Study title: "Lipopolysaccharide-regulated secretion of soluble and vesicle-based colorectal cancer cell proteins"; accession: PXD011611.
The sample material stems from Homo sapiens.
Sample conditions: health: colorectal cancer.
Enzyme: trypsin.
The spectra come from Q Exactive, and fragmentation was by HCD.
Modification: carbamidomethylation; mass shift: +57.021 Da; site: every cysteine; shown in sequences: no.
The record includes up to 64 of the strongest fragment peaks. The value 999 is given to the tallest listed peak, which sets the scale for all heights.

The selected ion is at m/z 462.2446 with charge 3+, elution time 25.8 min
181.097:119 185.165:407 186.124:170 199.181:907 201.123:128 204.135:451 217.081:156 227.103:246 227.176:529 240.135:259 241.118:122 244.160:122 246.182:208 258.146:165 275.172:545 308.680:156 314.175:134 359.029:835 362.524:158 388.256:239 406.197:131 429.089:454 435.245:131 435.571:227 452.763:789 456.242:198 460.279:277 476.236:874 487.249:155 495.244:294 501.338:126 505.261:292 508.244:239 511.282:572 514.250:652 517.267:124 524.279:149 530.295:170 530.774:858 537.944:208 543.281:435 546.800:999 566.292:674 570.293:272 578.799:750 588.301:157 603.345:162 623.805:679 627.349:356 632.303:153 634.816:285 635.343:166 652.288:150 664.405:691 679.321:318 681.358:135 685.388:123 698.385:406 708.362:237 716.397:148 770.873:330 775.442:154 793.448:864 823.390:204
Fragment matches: 505.261 -> y5, 652.288 -> y6 +M[Oxidation], 508.244 -> y9(2+) +VTY, 201.123 -> y2-NH3, 487.249 -> y5-H2O, 588.301 -> y6-CH4SO, 716.397 -> b6-NH3, 456.242 -> p-H2O(3+)
Match: QLKVTYM[Oxidation]EASAK
Match confidence: strong
PTMs: oxidation on M7 | Elemental formula: C60H101N15O20S | Mass error: +3.7 ppm | Bonds covered: 3 of 11 | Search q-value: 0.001 | Measured neutral mass: 1383.712 Da | Residues the ladder does not order: Q1-K3, V4-Y6, E8-K12
Further peaks fit a co-eluting peptide: KEYLIAGK (2+), giving 204.135 -> y2, 258.146 -> b2, 275.172 -> y3, 388.256 -> y4, 501.338 -> y5, 664.405 -> y6, 793.448 -> y7